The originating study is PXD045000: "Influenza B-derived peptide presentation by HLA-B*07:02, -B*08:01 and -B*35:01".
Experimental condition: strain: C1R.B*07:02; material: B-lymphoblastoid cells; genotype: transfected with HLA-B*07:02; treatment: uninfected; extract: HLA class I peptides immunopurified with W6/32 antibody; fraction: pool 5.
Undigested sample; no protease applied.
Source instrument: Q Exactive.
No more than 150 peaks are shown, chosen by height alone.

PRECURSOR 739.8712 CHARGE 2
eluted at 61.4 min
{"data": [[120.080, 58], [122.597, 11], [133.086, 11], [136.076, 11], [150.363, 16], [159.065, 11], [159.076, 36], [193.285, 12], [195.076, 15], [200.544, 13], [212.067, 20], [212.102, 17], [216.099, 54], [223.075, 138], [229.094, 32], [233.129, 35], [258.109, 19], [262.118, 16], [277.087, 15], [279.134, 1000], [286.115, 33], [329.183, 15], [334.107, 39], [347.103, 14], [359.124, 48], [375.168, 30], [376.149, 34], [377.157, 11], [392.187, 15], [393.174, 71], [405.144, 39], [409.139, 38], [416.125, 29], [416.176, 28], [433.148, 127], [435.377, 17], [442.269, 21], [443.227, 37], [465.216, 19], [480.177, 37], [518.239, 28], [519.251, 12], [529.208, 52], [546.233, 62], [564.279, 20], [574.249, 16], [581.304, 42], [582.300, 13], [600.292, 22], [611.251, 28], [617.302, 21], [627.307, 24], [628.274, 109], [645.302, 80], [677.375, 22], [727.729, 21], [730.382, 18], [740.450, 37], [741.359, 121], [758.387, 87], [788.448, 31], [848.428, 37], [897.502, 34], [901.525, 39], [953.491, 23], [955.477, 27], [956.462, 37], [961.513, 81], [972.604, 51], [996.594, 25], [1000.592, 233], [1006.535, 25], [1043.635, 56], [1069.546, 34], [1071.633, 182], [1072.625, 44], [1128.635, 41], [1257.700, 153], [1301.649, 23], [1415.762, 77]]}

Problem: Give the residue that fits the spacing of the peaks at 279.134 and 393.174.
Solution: A difference of 114.040 is observed; it matches asparagine (N), residue mass 114.043.

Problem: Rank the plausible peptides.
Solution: NNGM(+15.99)IVISQLNPY, 0.99

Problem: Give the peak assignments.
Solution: 136.076: immonium Y, 212.067: b(2)-NH3, 212.102: internal NP, 216.099: internal SQ, 229.094: b(2), 279.134: y(2), 286.115: b(3), 329.183: internal ISQ, 375.168: y(3)-H2O, 376.149: y(3)-NH3, 393.174: y(3), 416.125: b(4)-NH3, 433.148: b(4), 442.269: internal ISQL, 443.227: internal SQLN, 518.239: a(5), 529.208: b(5)-NH3, 546.233: b(5), 581.304: b(6)-CH4SO, 617.302: y(5)-NH3, 628.274: b(6)-NH3, 645.302: b(6), 758.387: b(7), 955.477: b(9)-H2O, 956.462: b(9)-NH3, 1069.546: b(10)-NH3

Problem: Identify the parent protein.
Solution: Adhesion G protein-coupled receptor L2 (ADGRL2, O95490), residues 282 to 294.

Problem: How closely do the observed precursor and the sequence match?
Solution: Calc. m/z 739.8690, error +2.9 ppm.